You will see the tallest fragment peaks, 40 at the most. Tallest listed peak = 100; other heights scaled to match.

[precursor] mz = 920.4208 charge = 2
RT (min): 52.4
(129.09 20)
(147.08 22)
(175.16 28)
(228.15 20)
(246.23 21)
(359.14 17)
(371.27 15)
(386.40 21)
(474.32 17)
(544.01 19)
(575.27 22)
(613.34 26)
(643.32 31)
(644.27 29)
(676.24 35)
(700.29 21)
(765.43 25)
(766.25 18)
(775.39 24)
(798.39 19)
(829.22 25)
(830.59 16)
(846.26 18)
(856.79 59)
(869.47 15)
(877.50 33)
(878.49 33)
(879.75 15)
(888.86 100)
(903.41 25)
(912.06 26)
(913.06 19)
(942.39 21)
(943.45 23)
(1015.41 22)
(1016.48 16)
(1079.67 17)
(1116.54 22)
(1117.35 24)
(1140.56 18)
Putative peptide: LNM[Oxidation]DGLTHIESYM[Oxidation]QR
Probability: 99%
PTMs: oxidation on M3 and oxidation on M13
Chemical formula: C76H122N22O27S2
Bond coverage: 7 of 14
Measured neutral mass: 1838.827 Da
Stretches of unproven order: L1-N2, M3-D4, G5-H8, Y12-Q14
Fragment annotation:
175.16  y1
228.15  b2
613.34  y4
643.32  b6-NH3
676.24  y11(2+)
700.29  y5
829.22  y6
942.39  y7
1140.56  b10

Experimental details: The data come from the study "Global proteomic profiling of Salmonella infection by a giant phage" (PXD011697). Source organism: Salmonella phage SPN3US. Recorded for this sample: material: cells; medium: M9CA medium with glucose. The protease used was trypsin. The instrument was Orbitrap Fusion Lumos. Fragment m/z values are accurate only to about 0.5.